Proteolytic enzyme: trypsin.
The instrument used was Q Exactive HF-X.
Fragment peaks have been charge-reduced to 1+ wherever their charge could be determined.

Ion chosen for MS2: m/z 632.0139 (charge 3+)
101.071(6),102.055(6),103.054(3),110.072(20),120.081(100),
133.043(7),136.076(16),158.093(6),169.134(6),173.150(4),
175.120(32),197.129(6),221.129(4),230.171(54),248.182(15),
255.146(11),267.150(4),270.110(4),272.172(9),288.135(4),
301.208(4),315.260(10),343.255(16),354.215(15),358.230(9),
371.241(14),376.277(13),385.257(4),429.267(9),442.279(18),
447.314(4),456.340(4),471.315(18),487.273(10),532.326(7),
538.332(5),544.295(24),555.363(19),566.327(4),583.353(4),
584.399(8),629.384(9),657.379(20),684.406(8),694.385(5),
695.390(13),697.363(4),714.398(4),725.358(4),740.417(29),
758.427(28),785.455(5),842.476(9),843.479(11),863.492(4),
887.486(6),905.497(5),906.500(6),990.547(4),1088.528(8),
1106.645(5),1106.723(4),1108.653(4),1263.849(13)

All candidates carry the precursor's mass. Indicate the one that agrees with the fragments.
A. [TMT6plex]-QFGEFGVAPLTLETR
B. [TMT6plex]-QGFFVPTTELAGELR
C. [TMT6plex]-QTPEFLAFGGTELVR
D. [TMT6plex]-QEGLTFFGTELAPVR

[TMT6plex]-QEGLTFFGTELAPVR, listed as D.

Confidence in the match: 0.98
Fragment assignments:
101.071,imm Q
102.055,imm E
120.081,imm F
158.093,y1-NH3
169.134,internal PV-CO
175.120,y1
197.129,internal PV
230.171,whole tag
354.215,y3-NH3
358.230,b1
371.241,y3
442.279,y4
487.273,b2
538.332,y5-NH3
544.295,b3
555.363,y5
629.384,a4
657.379,b4
684.406,y6
740.417,b5-H2O
758.427,b5
785.455,y7
842.476,y8
887.486,b6-H2O
905.497,b6